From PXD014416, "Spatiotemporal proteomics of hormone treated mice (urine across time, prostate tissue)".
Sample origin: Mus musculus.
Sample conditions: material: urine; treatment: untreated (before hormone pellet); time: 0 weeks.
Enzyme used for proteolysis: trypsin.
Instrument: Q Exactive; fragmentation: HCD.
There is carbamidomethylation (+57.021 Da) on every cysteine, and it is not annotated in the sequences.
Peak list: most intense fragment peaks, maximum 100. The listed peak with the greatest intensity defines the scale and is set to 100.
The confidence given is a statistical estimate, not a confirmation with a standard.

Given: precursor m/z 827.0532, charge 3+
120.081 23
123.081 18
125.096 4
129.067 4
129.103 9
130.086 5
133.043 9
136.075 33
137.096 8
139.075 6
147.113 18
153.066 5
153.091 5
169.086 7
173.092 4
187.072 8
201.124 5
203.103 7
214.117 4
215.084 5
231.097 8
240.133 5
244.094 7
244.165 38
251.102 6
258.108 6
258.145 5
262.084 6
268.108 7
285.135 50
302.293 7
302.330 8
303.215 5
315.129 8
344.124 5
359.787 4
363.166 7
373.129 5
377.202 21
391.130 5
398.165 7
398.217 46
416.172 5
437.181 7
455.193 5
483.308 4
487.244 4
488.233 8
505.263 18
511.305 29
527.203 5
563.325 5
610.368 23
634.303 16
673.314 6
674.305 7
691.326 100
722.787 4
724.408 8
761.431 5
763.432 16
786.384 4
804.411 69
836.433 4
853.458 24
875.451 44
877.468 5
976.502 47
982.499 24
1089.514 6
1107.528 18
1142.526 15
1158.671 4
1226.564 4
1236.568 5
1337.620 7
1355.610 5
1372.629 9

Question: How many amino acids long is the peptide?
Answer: The peptide is 21 residues long.

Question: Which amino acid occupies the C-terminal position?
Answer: Lysine, i.e. K.

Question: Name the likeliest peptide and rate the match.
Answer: FHLIVNEECTEMTAIGEQTEK [confident]

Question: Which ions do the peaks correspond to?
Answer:
  120.081 imm(F)
  129.103 y1-H2O
  130.086 y1-NH3
  133.043 imm(C(cam))
  147.113 y1
  173.092 TA internal
  187.072 GE internal
  203.103 TE-CO internal
  214.117 VN internal
  231.097 TE internal
  244.094 NE internal
  258.108 EQ internal
  258.145 y2-H2O
  262.084 CT internal
  285.135 b2
  315.129 GEQ internal
  377.202 y3
  391.130 ECT internal
  398.217 b3
  483.308 a4
  487.244 y4-H2O
  488.233 y4-NH3
  505.263 y4
  511.305 b4
  610.368 b5
  634.303 y5
  673.314 y6-H2O
  674.305 y6-NH3
  691.326 y6
  724.408 b6
  786.384 y7-H2O
  804.411 y7
  836.433 b7-NH3
  853.458 b7
  875.451 y8
  976.502 y9
  982.499 b8
  1089.514 y10-H2O
  1107.528 y10
  1142.526 b9
  1226.564 b10-NH3
  1236.568 y11
  1337.620 y12
  1355.610 b11-NH3
  1372.629 b11

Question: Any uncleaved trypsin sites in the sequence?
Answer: No missed sites.